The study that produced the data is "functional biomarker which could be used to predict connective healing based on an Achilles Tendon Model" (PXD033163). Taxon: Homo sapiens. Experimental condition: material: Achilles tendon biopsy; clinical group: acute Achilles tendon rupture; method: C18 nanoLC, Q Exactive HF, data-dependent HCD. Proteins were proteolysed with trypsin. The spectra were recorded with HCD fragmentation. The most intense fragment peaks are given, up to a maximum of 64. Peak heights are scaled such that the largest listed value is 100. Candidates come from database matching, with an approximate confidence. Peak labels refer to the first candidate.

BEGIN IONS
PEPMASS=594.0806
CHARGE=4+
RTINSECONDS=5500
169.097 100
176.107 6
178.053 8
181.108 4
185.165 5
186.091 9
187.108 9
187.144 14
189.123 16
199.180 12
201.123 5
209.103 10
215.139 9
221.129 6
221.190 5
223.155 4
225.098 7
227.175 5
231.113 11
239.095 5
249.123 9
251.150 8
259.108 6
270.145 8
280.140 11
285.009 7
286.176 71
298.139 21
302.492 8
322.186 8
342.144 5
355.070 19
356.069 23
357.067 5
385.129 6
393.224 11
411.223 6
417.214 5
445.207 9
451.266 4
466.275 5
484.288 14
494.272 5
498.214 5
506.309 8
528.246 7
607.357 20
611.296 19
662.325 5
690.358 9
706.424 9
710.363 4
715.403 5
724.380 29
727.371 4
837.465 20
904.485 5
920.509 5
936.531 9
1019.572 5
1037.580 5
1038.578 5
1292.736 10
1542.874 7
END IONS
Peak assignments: 189.12 = y2 +AV | 286.18 = y3 +P | 227.18 = b2 +LL | 451.27 = b4 +SH | 611.30 = b5 +C(cam) | 724.38 = b6 +L | 837.47 = b7 +L | 936.53 = b8 +V | 1037.58 = b9 +T | 1292.74 = b12 +LAA | 715.40 = b13++ +H | 1542.87 = b14 +L | 920.51 = b17++ +PAE | 1019.57 = b9-H2O | 199.18 = a2 | 270.15 = TPA internal | 280.14 = AAH internal | 298.14 = PAE internal | 322.19 = AHL internal | 385.13 = SHC(cam) internal | 393.22 = LAAH internal | 411.22 = LPAE internal | 417.21 = FTPA internal | 445.21 = PAEF internal | 498.21 = LSHC(cam) internal | 1038.58 = b9 M+1
Candidate: LLSHC(cam)LLVTLAAHLPAEFTPAV (near certain)
PTMs: carbamidomethylation on C5 | Chemical formula: C110H177N27O29S | Monoisotopic mass: 2372.2926 Da | Error: +0.3 ppm | Explained intensity: 44% | Bond coverage: 13 of 21 | Protein: Hemoglobin subunit alpha (HBA1, P69905) | Observed mass: 2372.293 Da | Stretches of unproven order: S3-H4, L10-A12, P15-E17, F18-T19, A21-V22